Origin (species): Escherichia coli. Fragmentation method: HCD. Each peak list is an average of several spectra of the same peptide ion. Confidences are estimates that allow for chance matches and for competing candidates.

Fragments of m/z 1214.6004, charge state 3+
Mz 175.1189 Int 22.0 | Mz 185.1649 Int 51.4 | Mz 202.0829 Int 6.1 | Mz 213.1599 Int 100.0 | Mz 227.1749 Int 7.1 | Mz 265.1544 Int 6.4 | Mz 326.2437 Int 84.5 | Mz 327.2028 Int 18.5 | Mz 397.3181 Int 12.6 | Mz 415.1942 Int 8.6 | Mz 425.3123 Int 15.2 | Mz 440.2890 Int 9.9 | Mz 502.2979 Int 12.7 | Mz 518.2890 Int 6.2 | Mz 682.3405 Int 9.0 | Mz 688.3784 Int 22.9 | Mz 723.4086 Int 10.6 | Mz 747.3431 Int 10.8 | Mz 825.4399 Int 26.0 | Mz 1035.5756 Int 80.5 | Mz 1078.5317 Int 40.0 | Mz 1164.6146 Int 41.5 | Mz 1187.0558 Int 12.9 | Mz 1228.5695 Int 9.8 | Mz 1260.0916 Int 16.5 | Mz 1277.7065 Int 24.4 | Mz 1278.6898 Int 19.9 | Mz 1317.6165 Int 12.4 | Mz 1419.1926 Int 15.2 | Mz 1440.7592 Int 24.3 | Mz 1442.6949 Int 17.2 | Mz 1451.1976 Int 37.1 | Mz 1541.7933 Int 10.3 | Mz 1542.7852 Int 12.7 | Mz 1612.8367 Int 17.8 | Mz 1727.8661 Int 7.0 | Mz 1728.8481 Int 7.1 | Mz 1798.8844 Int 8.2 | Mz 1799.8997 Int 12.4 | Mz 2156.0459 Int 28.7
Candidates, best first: {"VILVNSN[Deamidated]PATIM[Oxidation]TDPEMADATYIEPIHWEVVR": "low, 55%", "VILVN[Deamidated]SNPATIM[Oxidation]TDPEMADATYIEPIHWEVVR": "low, 45%"}
These differ only in where the modification sits.
Peak labels (first sequence):
y1+ 175.12
y4+ 502.30
y5+ 688.38
y6+ 825.44
y8+ 1035.58
y8++ 518.29
y9+ 1164.61
y10+ 1277.71
y11+ 1440.76
y12+ 1541.79
y13+ 1612.84
y14+ 1727.87
y15+ 1798.88
y18+ 2156.05
y18++ 1078.53
y21++ 1260.09
y25++ 1451.20
b2+ 213.16
b3+ 326.24
b4+ 425.31
y25-CH4SO++ 1419.19
y25-NH3++ 1442.69
b7-H2O+ 723.41
a2+ 185.16
a4+ 397.32
int(NS) 202.08
int(IL) 227.17
int(LVN) 327.20
int(WEV) 415.19
int(ILVN) 440.29
y10+ isotope 1278.69
y12+ isotope 1542.79
y14+ isotope 1728.85
y15+ isotope 1799.90